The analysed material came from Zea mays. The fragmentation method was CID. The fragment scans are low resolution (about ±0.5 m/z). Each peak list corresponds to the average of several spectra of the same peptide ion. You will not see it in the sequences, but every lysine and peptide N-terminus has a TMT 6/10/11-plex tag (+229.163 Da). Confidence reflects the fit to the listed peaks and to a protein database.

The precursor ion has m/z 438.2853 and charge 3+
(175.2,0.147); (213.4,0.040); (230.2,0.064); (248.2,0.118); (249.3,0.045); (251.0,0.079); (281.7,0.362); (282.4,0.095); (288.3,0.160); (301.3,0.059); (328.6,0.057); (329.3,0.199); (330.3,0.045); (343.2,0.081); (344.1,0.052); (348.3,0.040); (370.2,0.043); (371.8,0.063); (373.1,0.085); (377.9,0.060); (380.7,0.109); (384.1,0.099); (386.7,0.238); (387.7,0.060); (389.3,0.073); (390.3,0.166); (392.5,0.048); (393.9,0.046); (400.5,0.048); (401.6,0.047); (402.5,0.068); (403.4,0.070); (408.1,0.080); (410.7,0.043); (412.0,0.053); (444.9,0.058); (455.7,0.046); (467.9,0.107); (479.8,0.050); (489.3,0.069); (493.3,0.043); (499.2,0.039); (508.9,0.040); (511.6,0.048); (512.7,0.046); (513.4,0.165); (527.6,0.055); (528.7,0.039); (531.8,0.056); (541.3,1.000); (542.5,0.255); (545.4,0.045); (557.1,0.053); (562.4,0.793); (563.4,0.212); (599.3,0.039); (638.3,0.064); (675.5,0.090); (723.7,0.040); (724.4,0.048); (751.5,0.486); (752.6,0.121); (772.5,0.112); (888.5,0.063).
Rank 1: VVLPLHHLR (prob. 99%)
Modifications: only the fixed ones | Stretches of unproven order: V2-L3
Assigned peaks: b(3) at 541.3; y(4) at 562.4; b(5) at 751.5; y(4)^2 at 281.7; b(3) 13C at 542.5; y(6)^2 at 386.7; y(4) 13C at 563.4; b(1) at 329.3; a(3) or b(7)^2 at 513.4; y(2) at 288.3; y(1) at 175.2; b(5) 13C at 752.6; y(6) at 772.5; y(5) at 675.5; b(6) at 888.5; a(1) at 301.3; b(6)^2 at 444.9